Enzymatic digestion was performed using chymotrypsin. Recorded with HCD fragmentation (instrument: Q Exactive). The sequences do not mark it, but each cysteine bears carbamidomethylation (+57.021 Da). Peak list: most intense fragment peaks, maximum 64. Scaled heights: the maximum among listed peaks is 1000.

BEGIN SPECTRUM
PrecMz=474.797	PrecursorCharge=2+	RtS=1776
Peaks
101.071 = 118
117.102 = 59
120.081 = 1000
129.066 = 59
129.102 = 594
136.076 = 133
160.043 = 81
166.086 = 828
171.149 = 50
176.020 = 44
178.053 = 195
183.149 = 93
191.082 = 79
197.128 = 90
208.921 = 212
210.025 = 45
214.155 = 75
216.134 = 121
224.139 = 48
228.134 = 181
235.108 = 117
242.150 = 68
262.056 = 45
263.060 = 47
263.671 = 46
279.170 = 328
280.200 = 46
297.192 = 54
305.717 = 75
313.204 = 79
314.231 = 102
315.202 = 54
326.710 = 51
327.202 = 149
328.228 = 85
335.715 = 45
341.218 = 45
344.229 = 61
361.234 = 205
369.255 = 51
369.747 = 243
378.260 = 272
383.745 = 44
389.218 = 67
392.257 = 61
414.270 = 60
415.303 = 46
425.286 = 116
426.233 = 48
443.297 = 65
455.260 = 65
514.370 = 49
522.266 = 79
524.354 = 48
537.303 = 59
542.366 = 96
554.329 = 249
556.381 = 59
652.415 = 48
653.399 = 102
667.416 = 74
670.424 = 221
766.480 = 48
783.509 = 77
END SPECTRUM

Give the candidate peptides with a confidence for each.
KSKVVQLF [high]

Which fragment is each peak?
101.071 -> immonium Q, 120.081 -> immonium F, 166.086 -> y1, 214.155 -> int QL-CO, 216.134 -> b2, 228.134 -> int VQ, 242.150 -> int QL, 279.170 -> y2, 297.192 -> int SKV-H2O, 315.202 -> int SKV, 326.710 -> b6-H2O^2+, 327.202 -> b3-NH3, 335.715 -> b6^2+, 341.218 -> int VQL, 344.229 -> b3, 383.745 -> b7-NH3^2+, 389.218 -> y3-H2O, 392.257 -> b7^2+, 414.270 -> int SKVV, 415.303 -> a4, 425.286 -> b4-H2O, 443.297 -> b4, 514.370 -> a5, 524.354 -> b5-H2O, 542.366 -> b5, 652.415 -> b6-H2O, 653.399 -> b6-NH3, 670.424 -> b6, 766.480 -> b7-NH3, 783.509 -> b7

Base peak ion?
mz=120.081; ion=immonium F; description=the immonium ion of phenylalanine

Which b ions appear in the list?
b2, b3, b4, b5, b6 and b7.

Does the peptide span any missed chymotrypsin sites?
missed=1; after L7.